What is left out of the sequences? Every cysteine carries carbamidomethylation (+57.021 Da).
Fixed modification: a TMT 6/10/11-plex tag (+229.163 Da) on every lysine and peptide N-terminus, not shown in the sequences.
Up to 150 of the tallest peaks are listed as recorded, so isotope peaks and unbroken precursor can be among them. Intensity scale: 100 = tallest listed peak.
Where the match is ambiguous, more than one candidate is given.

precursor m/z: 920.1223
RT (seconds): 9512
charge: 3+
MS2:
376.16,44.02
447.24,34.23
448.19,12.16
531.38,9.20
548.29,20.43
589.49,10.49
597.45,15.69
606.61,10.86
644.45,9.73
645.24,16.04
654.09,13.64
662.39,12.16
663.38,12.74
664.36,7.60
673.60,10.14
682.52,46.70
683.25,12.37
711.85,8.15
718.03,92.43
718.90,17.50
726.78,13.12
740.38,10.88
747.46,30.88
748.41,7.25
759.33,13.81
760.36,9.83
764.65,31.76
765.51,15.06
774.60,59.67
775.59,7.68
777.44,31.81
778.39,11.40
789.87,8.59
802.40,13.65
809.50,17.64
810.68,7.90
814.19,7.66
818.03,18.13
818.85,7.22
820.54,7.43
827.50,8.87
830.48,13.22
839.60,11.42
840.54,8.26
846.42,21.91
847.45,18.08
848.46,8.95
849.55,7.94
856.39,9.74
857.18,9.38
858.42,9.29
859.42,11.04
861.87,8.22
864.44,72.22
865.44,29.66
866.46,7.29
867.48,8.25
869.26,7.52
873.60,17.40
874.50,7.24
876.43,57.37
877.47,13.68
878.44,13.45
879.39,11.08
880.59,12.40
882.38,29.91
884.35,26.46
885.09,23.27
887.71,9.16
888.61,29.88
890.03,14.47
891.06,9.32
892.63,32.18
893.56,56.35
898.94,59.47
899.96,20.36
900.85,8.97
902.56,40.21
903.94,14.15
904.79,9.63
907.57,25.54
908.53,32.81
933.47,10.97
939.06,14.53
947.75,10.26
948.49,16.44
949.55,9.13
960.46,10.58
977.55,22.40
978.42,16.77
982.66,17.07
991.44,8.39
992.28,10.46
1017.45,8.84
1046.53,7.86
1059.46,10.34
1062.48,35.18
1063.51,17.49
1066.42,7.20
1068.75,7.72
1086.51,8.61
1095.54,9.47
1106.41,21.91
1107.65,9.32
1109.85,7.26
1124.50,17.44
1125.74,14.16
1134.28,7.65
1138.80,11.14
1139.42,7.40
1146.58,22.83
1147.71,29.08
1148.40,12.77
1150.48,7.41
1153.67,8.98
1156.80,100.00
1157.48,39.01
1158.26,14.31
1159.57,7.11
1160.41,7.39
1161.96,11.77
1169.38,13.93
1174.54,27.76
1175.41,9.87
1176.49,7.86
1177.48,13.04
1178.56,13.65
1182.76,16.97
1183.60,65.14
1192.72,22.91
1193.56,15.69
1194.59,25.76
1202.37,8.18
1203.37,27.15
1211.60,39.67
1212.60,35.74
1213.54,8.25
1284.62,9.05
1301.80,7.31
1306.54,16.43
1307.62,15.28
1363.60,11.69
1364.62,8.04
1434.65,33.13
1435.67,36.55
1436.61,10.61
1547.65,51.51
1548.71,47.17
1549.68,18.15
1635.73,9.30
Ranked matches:
1) SIM(ox)GLEGEDEGAISM(ox)LSDNTAK, probability 99%
Calculated mass: 2757.3454 Da
Share of listed intensity explained: 41%
Bond coverage: 17 of 21
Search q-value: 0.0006
Protein match: Sec1 family domain-containing protein 1 (Scfd1, Q8BRF7)
Ion assignments:
ion	m/z
y1	376.16
y2	447.24
y3	548.29
y4	662.39
y5	777.44
y6	864.44
y7	977.55
y8	1124.50
y9	1211.60
y12²⁺	726.78
b5	747.46
b6	876.43
b7	933.47
b8	1062.48
b9	1177.48
b10	1306.54
b11	1363.60
b11²⁺	682.52
b12	1434.65
b12²⁺	718.03
b13	1547.65
b13²⁺	774.60
b14²⁺	818.03
b17²⁺	991.44
b20²⁺	1156.80
y6-H2O	846.42
y7-NH3	960.46
y9-NH3	1194.59
b9-H2O	1159.57
y2 13C	448.19
b5 13C	748.41
y5 13C	778.39
y6 13C	865.44
b6 13C	877.47
y7 13C	978.42
b8 13C	1063.51
y9 13C	1212.60
b11 13C	1364.62
b13 13C	1548.71

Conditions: Species of origin: Mus musculus. The peptides result from digestion with trypsin. Mass spectrometer: Orbitrap Fusion Lumos. Fragmentation method: CID. The fragment scans are low resolution (about ±0.5 m/z).